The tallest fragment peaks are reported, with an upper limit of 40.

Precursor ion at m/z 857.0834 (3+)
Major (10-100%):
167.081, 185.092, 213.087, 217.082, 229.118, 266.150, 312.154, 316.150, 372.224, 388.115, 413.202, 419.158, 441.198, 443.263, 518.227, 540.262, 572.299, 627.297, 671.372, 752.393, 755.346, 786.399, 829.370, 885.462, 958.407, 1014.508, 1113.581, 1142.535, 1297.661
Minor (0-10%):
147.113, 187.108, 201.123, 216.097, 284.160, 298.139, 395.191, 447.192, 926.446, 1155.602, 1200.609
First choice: TDVMAPDVEVSQPSVEVDVEAPGAK
Estimated confidence: confident
Other possibilities: nothing close
PTMs: none; Chemical formula: C109H177N27O42S; Explained intensity: 89%; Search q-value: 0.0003; Residues whose order the peaks leave open: T1-D2, P6-V8, V10-Q12, P22-A24
Interpreted peaks:
147.113,y1
167.081,internal PS-H2O
185.092,internal PS
187.108,internal VS
201.123,y2-NH3
213.087,internal PD
216.097,internal SQ
217.082,b2
229.118,internal VE
266.150,internal PSV-H2O
284.160,internal PSV
298.139,b3-H2O
312.154,internal PDV
316.150,b3
372.224,y4
413.202,internal PSVE
441.198,internal PDVE
443.263,y5
447.192,b4
518.227,b5
540.262,internal PDVEV
572.299,y6
627.297,internal PDVEVS
671.372,y7
786.399,y8
829.370,b8
885.462,y9
958.407,b9
1014.508,y10
1113.581,y11
1200.609,y12
1297.661,y13

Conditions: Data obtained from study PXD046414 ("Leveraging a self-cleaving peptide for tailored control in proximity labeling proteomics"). Sample origin: Homo sapiens. Conditions of this sample: material: cells; extract: streptavidin pull-down of biotinylated proteins. Proteolysis: trypsin. Source instrument: Q Exactive HF. Charge deconvolution was applied to those fragments whose charge was readable.